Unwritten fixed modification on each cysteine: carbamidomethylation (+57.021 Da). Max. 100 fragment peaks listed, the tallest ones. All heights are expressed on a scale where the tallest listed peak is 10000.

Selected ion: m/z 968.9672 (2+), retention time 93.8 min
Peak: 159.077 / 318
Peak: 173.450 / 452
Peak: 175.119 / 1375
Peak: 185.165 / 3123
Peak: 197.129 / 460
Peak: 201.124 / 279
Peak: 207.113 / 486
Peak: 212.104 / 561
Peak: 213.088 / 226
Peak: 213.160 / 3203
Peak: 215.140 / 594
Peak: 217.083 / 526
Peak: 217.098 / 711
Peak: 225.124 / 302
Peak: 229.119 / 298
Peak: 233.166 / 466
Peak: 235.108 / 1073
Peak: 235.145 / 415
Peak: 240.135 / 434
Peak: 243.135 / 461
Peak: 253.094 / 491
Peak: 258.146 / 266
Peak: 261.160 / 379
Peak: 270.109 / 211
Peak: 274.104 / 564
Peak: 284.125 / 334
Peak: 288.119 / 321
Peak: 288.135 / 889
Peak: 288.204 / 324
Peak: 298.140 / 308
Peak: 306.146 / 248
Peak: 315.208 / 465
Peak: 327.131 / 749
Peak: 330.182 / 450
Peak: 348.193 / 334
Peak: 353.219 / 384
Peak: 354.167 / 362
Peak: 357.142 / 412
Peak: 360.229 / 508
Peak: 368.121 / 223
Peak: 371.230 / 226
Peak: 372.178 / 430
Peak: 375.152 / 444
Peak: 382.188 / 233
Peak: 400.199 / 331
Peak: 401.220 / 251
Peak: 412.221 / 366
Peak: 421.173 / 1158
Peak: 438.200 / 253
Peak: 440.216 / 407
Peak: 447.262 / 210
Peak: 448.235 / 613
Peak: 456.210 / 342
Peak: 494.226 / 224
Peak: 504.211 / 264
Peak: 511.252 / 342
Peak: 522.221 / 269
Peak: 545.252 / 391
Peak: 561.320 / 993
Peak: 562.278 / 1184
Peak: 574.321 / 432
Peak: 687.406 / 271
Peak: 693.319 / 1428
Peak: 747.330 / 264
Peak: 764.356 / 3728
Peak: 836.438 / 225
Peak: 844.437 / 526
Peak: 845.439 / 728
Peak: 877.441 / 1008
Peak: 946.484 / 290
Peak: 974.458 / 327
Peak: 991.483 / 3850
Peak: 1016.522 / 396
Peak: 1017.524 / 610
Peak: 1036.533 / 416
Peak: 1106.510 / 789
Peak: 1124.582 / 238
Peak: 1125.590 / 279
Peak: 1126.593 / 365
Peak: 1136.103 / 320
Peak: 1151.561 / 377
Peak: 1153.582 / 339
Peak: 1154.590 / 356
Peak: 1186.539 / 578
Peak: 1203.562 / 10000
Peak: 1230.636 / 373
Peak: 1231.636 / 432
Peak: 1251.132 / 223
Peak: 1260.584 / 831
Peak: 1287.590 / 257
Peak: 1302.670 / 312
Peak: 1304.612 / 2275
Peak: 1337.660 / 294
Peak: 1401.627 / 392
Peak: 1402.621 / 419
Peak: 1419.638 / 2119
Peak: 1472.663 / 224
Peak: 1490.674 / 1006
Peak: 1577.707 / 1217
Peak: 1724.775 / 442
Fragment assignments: 175.12 (y1); 288.20 (y2); 448.24 (y3); 562.28 (y4); 693.32 (y5); 764.36 (y6); 877.44 (y7); 991.48 (y8); 1106.51 (y9); 1203.56 (y10); 1304.61 (y11); 1419.64 (y12); 1490.67 (y13); 1577.71 (y14); 1724.78 (y15); 213.16 (b2); 360.23 (b3); 447.26 (b4); 545.25 (y4-NH3); 747.33 (y6-NH3); 974.46 (y8-NH3); 1186.54 (y10-NH3); 1287.59 (y11-NH3); 1401.63 (y12-H2O); 1402.62 (y12-NH3); 185.17 (a2); 159.08 (internal SA); 207.11 (internal FS-CO); 213.09 (internal PD); 217.08 (internal DT); 217.10 (internal FS-H2O); 233.17 (internal LF-CO); 235.11 (internal FS); 261.16 (internal LF); 270.11 (internal ADT-H2O); 274.10 (internal SAD); 288.12 (internal ADT); 288.14 (internal FSA-H2O); 306.15 (internal FSA); 327.13 (internal PDN); 330.18 (internal LFS-H2O); 348.19 (internal LFS); 375.15 (internal SADT); 421.17 (internal FSAD); 440.22 (internal PDNI); 511.25 (internal PDNIA)
Putative IDs:
1. VLFSADTPDNIAMNCIR, 99%
Calculated mass: 1935.9183 Da | Error: +0.8 ppm | Cleavages seen: 15 of 16 | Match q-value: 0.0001 | Taxon: Fusobacterium nucleatum

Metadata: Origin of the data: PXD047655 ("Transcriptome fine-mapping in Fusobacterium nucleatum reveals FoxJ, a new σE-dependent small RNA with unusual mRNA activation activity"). Sample origin: Fusobacterium nucleatum subsp. nucleatum ATCC 23726. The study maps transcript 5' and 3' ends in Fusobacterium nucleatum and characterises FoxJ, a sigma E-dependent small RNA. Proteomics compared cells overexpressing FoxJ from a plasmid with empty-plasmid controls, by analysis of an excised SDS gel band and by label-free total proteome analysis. Proteolytic enzyme: trypsin. Mass spectrometer: Orbitrap Fusion. Fragmentation method: HCD.